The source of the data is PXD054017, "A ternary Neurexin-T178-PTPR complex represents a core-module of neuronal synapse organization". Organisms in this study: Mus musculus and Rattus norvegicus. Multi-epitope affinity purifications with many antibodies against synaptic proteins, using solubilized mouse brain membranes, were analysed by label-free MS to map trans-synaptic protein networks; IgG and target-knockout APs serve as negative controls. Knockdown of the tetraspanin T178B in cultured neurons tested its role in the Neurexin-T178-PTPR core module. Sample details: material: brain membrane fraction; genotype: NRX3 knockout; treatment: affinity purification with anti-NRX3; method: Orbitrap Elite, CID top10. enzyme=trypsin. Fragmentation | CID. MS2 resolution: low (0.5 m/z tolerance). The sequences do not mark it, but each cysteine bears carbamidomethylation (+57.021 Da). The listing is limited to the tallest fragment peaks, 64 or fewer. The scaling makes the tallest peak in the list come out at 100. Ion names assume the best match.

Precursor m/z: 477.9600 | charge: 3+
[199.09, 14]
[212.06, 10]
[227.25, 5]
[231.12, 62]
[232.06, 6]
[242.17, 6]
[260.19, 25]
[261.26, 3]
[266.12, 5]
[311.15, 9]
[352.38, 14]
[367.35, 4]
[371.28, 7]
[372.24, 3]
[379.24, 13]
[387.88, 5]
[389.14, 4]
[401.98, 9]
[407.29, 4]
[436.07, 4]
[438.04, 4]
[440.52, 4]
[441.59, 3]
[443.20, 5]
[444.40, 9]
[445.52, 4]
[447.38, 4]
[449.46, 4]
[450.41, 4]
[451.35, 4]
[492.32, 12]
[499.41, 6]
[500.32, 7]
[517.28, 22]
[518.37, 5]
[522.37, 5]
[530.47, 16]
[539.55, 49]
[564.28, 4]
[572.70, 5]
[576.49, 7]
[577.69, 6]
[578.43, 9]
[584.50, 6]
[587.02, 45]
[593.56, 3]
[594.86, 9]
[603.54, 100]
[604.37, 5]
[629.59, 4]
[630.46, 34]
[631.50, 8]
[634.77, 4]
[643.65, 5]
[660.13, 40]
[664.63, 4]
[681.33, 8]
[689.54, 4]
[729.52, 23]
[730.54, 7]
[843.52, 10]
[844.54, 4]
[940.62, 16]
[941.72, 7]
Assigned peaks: y2 +LK = 260.19, y4 +QE = 517.28, y5 +I = 630.46, y6 +V = 729.52, y7 +N = 843.52, y8 +P = 940.62, y9 2+ +H = 539.55, y10 2+ +K = 603.54, y11 2+ +L = 660.13, b2 +LL = 227.25, b4 +KH = 492.32, b6 2+ +PN = 352.38, b7 2+ +V = 401.98, b9 2+ +IQ = 522.37, b10 2+ +E = 587.02, y2-H2O = 242.17, y3-H2O = 371.28, y4-NH3 = 500.32, y9-H2O 2+ = 530.47, y4 isotope = 518.37, y5 isotope = 631.50, y6 isotope = 730.54, y7 isotope = 844.54, y8 isotope = 941.72
Top hit: LLKHPNVIQELK, probability 99%
Modifications: none
Chemical formula: C66H114N18O17
Bond coverage: 10 of 11
Precursor neutral mass: 1430.858 Da